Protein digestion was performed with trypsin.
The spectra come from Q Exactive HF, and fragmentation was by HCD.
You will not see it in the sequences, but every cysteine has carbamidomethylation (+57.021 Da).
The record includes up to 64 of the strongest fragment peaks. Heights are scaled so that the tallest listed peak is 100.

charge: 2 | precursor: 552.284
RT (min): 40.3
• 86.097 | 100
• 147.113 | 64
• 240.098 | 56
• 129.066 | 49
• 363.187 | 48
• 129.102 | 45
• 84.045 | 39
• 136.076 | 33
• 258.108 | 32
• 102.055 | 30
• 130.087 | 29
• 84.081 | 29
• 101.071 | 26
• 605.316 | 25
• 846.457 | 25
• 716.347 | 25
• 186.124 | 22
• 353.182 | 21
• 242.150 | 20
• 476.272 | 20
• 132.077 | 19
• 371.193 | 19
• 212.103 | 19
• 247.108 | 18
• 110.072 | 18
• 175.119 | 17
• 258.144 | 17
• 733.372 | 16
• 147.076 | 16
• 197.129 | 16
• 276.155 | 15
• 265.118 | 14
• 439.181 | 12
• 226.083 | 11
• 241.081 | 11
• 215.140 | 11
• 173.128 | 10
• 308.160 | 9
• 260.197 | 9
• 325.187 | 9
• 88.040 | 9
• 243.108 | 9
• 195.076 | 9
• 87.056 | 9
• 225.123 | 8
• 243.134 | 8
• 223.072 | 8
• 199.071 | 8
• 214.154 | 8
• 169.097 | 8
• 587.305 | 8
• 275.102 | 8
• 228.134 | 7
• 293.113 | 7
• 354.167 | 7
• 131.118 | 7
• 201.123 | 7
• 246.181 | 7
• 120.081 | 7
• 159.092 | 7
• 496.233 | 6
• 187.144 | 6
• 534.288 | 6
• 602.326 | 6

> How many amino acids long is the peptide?
It has 9 residues.

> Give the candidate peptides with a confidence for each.
EQLQEISEK (confident)

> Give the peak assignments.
[(84.045, "immonium E-H2O"), (84.081, "immonium K-NH3"), (86.097, "immonium L/I"), (101.071, "immonium Q"), (102.055, "a1"), (129.102, "y1-H2O"), (130.087, "y1-NH3"), (147.113, "y1"), (173.128, "int. IS-CO"), (201.123, "int. IS"), (214.154, "int. QL-CO"), (215.140, "int. EI-CO"), (225.123, "int. EI-H2O"), (240.098, "b2-H2O"), (241.081, "b2-NH3"), (242.150, "int. QL"), (243.134, "int. EI"), (258.108, "b2"), (258.144, "y2-H2O"), (276.155, "y2"), (353.182, "b3-H2O"), (354.167, "b3-NH3"), (363.187, "y3"), (371.193, "b3"), (476.272, "y4"), (587.305, "y5-H2O"), (605.316, "y5"), (716.347, "y6-NH3"), (733.372, "y6"), (846.457, "y7")]

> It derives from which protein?
Phosphotransferase (hxk-3, Q9N4A5, Caenorhabditis elegans), residues 20 to 28.

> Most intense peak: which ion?
Peak at m/z 86.097, assigned immonium L/I: the immonium ion of leucine or isoleucine.

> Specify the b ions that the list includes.
b2 and b3.